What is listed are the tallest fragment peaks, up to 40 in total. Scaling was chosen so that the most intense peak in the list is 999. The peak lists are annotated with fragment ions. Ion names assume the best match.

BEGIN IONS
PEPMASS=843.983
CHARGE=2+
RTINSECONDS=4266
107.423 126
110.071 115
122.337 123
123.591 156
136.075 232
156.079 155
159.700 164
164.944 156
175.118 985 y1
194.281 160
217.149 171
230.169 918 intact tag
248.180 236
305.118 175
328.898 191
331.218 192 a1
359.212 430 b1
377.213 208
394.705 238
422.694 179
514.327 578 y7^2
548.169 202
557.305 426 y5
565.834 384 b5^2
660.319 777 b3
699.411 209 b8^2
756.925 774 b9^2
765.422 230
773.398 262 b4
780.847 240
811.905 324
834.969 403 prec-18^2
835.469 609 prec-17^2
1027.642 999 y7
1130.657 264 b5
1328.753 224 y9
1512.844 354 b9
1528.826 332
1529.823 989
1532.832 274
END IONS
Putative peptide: [+229.1629]-EWDLK[+229.1629]PVADR
Confidence: 99%
Modified residues: a TMT 6/10/11-plex tag on the N-terminus and a TMT 6/10/11-plex tag on K5
Theoretical neutral mass: 1685.9507 Da
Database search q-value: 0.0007
Organism: Felis catus
Stretches of unproven order: W2-D3, P6-A8

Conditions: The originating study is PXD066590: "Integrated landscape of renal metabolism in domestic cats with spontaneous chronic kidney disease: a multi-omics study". The origin of the sample is Felis catus. Sample conditions: material: kidney cortex. The protein sample was treated with trypsin for digestion. Instrument = Orbitrap Fusion Lumos.